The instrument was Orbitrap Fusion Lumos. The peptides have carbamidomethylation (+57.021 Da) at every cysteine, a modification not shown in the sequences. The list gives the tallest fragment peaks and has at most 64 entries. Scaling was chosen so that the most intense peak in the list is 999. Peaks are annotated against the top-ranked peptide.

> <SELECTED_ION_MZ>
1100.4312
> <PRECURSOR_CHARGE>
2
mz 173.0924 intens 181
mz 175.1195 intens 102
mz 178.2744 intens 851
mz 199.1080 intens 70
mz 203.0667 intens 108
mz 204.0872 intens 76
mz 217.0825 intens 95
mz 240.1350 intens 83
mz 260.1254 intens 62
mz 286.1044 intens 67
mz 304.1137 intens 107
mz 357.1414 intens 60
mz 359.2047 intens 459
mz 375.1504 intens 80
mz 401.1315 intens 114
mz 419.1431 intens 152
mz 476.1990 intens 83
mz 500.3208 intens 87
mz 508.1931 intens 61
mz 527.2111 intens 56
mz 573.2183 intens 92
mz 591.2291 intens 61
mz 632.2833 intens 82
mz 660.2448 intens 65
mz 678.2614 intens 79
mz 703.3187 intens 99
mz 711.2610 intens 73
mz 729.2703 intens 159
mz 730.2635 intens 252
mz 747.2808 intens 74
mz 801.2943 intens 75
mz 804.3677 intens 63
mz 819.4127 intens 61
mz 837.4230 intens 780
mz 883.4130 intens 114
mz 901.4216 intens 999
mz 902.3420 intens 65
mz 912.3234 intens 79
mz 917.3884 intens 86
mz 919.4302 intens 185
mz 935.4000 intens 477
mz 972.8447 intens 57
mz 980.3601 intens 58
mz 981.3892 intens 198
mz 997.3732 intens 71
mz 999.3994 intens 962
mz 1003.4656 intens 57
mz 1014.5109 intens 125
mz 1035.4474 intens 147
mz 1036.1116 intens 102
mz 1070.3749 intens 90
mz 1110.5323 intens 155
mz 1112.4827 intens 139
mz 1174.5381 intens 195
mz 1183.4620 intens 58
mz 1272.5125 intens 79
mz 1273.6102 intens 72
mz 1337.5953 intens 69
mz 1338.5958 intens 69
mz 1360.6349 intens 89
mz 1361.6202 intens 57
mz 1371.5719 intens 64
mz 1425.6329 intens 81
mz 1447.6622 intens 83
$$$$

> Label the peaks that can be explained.
| m/z | ion |
|---|---|
| 175.1195 | y1 +R |
| 359.2047 | y3 +PS |
| 730.2635 | y6 +GM(+15.99)S(+79.97) |
| 801.2943 | y7 +A |
| 902.3420 | y8 +T |
| 999.3994 | y9 +P |
| 1112.4827 | y10 +I |
| 1272.5125 | y11 +C |
| 173.0924 | b2 +TA |
| 260.1254 | b3 +S |
| 375.1504 | b4 +D |
| 476.1990 | b5 +T |
| 591.2291 | b6 +D |
| 678.2614 | b7 +S |
| 508.1931 | y4-H2O |
| 632.2833 | y6-H3PO4 |
| 703.3187 | y7-H3PO4 |
| 804.3677 | y8-H3PO4 |
| 901.4216 | y9-H3PO4 |
| 935.4000 | y9-CH4SO |
| 981.3892 | y9-H2O |
| 1014.5109 | y10-H3PO4 |
| 1174.5381 | y11-H3PO4 |
| 1337.5953 | y12-H3PO4 |
| 1371.5719 | y12-CH4SO |
| 357.1414 | b4-H2O |
| 573.2183 | b6-H2O |
| 660.2448 | b7-H2O |
| 747.2808 | b8-H2O |
| 1070.3749 | b10-H2O |
| 1183.4620 | b11-H2O |
| 199.1080 | internal PT |
| 203.0667 | internal SD |
| 217.0825 | internal DT |
| 286.1044 | internal SDT-H2O |
| 304.1137 | internal SDT |
| 419.1431 | internal SDTD |
| 1338.5958 | y12-H3PO4 iso1 |

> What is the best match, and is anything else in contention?
TASDTDSSYCIPTAGM(+15.99)S(+79.97)PSR (confidence 98%)